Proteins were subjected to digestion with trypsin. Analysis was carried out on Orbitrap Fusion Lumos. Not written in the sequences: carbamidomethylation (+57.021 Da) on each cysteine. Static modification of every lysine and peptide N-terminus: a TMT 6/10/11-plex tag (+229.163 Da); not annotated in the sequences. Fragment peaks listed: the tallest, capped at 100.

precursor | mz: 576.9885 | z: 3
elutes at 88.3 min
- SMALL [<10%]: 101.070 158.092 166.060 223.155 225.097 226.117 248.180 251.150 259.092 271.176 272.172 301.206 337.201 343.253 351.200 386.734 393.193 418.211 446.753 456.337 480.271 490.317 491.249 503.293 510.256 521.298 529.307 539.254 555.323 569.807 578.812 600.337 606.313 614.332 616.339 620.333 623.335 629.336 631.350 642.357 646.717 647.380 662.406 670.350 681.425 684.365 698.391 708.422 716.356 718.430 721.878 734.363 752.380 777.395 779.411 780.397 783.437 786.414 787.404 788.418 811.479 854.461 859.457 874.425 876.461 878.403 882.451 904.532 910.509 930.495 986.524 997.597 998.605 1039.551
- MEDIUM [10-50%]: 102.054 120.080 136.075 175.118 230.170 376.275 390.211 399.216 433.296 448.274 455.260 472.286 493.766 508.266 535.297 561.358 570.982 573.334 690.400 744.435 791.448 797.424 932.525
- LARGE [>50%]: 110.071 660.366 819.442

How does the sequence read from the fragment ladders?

A precursor at m/z 576.9885 with charge 3+ means a neutral mass of 1727.944 Da.

y-ion ladder, read starting at the C-terminus, from H2O plus a proton (19.018):
y1 175.118: +156.100 = R
y ion 472.286: +297.168 = residues not identified by this step
y ion 573.334: +101.048 = T
y ion 660.366: +87.032 = S
y ion 797.424: +137.058 = H
y ion 910.509: +113.085 = L/I
y ion 1039.551: +129.042 = E
Last y ion to whole peptide (MH+): 689.40 = residues not identified by this step

Series: b; read from: N-terminus; start: a proton (1.007):
b1 301.206: +300.199 = A with the terminal +229.16
b2 448.274: +147.068 = F
b3 561.358: +113.084 = L/I
b4 690.400: +129.042 = E
b5 819.442: +129.042 = E
b6 932.525: +113.083 = L/I

The steps fix AFLEELHST[297.168 Da]R, where a mass stands for residues that they leave open. Read L as L or I.

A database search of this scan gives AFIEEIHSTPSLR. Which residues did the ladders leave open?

297.168 = PSL (calculated 297.169)
Peptide mass: 1727.941 Da (calculated).

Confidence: very strong
Fragment ions: 819.442 -> b5+, 660.366 -> y6+, 110.071 -> immonium H, 690.400 -> b4+, 797.424 -> y7+, 932.525 -> b6+, 399.216 -> y7++, 561.358 -> b3+, 472.286 -> y4+, 448.274 -> b2+, 175.118 -> y1+, 791.448 -> a5+, 230.170 -> whole tag, 573.334 -> y5+, 570.982 -> p-H2O+++, 535.297 -> b7++, 120.080 -> immonium F, 102.054 -> immonium E, 390.211 -> y7-H2O++, 455.260 -> y4-NH3+, 301.206 -> b1+, 578.812 -> b8++, 779.411 -> y7-H2O+, 904.532 -> a6+, 225.097 -> int HS, 569.807 -> b8-H2O++, 158.092 -> y1-NH3+, 251.150 -> int IH, 271.176 -> y2-NH3+, 910.509 -> y8+, 1039.551 -> y9+, 642.357 -> y6-H2O+, 555.323 -> y5-H2O+, 223.155 -> int IH-CO, 620.333 -> b9-H2O++, 446.753 -> y8-H2O++, 259.092 -> int EE, 780.397 -> y7-NH3+, 629.336 -> b9++, 662.406 -> a4+